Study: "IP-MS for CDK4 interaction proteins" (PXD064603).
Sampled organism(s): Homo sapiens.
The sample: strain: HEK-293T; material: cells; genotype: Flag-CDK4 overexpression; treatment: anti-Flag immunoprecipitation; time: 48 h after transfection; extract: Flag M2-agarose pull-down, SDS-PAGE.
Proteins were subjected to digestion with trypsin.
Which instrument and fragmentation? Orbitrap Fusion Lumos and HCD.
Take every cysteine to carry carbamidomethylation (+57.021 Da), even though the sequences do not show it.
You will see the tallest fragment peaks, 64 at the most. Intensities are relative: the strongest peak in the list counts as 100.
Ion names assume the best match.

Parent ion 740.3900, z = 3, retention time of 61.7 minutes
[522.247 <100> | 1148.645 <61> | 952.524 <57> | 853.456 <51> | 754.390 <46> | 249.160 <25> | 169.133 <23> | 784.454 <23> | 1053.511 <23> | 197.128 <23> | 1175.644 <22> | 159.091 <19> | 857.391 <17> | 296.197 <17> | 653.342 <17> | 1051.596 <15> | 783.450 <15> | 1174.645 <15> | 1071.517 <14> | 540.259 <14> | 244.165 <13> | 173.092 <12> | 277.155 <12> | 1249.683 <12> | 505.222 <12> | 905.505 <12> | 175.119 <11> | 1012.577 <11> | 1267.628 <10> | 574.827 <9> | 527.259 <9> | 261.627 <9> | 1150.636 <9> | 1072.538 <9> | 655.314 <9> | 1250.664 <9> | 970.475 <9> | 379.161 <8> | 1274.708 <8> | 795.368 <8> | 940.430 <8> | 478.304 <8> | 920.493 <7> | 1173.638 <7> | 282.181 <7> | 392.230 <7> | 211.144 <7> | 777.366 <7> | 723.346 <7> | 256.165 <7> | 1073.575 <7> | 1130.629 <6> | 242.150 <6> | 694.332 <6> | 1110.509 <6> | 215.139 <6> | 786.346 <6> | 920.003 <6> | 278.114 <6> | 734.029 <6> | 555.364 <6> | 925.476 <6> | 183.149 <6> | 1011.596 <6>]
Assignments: 175.119 = y1 | 540.259 = y3 | 653.342 = y4 | 754.390 = y5 | 853.456 = y6 | 952.524 = y7 | 1051.596 = y8 | 1148.645 = y9 | 574.827 = y9++ | 1249.683 = y10 | 277.155 = b2 | 655.314 = b5 | 786.346 = b6 | 857.391 = b7 | 970.475 = b8 | 1071.517 = b9 | 1267.628 = b11 | 522.247 = y3-H2O | 1130.629 = y9-H2O | 1053.511 = b9-H2O | 249.160 = a2 | 169.133 = PV-CO internal | 197.128 = PV internal | 215.139 = LT internal | 296.197 = PVV internal | 379.161 = SYQ internal | 159.091 = imm(W)
Peptide: IYSYQMALTPVVVTLW[+15.9949]YR
Assignment confidence: 75%
Measured neutral mass: 2218.148 Da